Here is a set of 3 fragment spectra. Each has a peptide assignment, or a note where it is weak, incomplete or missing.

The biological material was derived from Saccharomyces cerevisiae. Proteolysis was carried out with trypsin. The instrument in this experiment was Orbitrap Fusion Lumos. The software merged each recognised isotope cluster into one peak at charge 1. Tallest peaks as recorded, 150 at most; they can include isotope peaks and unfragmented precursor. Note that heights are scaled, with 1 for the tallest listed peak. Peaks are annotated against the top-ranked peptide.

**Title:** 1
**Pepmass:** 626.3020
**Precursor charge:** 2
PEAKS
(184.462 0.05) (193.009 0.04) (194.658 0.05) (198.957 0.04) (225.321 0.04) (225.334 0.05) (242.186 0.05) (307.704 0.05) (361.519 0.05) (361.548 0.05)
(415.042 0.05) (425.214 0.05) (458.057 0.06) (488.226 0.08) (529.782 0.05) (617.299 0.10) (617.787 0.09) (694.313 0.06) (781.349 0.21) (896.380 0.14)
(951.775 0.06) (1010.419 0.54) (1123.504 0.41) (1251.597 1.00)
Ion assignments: b2 = 242.186, y3-H2O = 488.226, parent-H2O^2 = 617.299, parent-NH3^2 = 617.787, y5 = 694.313, y6 = 781.349, y7 = 896.380, y8 = 1010.419, y9 = 1123.504, parent = 1251.597
Hits:
#1 KLNDSSTW[Oxidation]ER - more likely than not

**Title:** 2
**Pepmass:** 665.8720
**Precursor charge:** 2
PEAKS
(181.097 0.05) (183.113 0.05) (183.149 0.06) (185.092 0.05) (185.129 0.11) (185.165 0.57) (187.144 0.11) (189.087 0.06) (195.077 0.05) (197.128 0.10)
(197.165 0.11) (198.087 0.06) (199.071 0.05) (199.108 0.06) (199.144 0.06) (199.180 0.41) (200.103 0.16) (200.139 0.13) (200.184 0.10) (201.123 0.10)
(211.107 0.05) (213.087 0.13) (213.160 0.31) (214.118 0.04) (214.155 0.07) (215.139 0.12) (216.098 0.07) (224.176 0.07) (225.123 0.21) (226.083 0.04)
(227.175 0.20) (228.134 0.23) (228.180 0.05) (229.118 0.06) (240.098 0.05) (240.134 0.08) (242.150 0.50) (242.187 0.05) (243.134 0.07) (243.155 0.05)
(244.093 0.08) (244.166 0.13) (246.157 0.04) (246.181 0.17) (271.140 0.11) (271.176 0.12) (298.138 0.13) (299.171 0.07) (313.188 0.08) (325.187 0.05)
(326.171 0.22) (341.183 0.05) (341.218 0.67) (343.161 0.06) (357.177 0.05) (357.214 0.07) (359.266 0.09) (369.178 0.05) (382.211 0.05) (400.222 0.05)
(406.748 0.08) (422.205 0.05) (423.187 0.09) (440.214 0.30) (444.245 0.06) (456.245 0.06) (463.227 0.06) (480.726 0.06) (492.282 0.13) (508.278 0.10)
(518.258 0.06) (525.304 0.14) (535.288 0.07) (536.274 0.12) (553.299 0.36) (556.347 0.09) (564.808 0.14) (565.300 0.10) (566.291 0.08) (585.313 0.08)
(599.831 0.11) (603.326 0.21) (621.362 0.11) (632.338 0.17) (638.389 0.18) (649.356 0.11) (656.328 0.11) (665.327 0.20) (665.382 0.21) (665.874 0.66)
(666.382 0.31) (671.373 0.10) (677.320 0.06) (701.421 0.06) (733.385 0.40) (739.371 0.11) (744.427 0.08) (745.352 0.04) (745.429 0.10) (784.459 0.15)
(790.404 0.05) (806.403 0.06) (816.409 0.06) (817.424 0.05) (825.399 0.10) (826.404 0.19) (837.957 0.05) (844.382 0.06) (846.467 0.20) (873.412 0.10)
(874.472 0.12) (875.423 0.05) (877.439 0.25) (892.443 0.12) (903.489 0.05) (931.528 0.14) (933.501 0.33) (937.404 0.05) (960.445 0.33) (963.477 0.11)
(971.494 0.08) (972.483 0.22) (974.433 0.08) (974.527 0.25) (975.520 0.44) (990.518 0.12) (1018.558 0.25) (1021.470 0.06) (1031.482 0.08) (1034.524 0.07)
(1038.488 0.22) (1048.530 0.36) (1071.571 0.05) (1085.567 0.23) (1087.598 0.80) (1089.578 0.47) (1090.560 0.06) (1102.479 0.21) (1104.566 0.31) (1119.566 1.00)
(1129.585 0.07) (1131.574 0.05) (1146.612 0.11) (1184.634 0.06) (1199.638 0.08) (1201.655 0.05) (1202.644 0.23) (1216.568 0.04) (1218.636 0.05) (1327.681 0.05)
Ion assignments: b2 = 185.129, y2 = 244.166, b3 = 313.188, y3 = 341.218, b4-H2O = 382.211, b4 = 400.222, b10-H2O^2 = 535.288, y5 = 556.347, y10-H2O^2 = 564.808, y10-NH3^2 = 565.300, parent^2 = 665.874, parent^2+i = 666.382, y6 = 671.373, y7 = 784.459, y8 = 931.528, b9 = 990.518, y9 = 1018.558, y10-NH3 = 1129.585, y10 = 1146.612, b11 = 1184.634
Hits:
#1 AIQSFLDSKPPK - almost certain

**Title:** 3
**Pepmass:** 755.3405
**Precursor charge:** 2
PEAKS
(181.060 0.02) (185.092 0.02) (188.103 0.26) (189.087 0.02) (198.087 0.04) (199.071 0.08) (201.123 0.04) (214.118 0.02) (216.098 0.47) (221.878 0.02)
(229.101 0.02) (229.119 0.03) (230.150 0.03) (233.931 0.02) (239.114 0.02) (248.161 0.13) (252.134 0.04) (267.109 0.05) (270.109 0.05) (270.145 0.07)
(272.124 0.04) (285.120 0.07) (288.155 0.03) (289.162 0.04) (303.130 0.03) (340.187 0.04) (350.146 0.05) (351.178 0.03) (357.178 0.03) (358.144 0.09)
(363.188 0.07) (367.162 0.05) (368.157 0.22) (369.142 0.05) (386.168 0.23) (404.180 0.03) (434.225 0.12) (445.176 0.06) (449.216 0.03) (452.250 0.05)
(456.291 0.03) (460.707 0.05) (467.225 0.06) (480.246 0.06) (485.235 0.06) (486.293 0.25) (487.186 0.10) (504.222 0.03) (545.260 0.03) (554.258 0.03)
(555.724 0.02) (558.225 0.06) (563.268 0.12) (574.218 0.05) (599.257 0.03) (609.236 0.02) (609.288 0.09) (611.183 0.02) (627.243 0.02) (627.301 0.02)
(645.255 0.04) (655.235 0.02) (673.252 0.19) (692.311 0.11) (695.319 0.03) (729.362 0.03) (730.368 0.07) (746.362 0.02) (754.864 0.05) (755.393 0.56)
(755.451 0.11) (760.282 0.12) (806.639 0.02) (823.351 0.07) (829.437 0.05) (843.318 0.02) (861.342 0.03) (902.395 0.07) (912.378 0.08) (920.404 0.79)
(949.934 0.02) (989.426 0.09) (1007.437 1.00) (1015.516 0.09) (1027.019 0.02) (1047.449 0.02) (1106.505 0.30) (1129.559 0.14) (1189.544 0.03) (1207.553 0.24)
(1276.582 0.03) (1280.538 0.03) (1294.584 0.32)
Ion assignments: internal-SP = 185.092, a2 = 188.103, internal-TS = 189.087, b2-H2O = 198.087, b2-NH3 = 199.071, internal-TV = 201.123, b2 = 216.098, internal-PM = 229.101, y2-H2O = 230.150, y2 = 248.161, internal-STV-H2O = 270.145, b3-H2O = 285.120, internal-STV = 288.155, b3 = 303.130, internal-PME = 358.144, y3 = 363.188, b4-H2O = 386.168, b4 = 404.180, y4 = 434.225, internal-SPME = 445.176, y8^2 = 460.707, b5-H2O = 485.235, internal-PMEE = 487.186, y9^2 = 504.222, y5-H2O = 545.260, internal-PMEEA = 558.225, y5 = 563.268, internal-PMEEAD = 673.252, y6 = 692.311, y7 = 823.351, y8-H2O = 902.395, y8 = 920.404, y9-H2O = 989.426, y9 = 1007.437, y10 = 1106.505, y11-H2O = 1189.544, y11 = 1207.553, y12-H2O = 1276.582, y12 = 1294.584
Hits:
#1 NTSTVSPMEEADTK - almost certain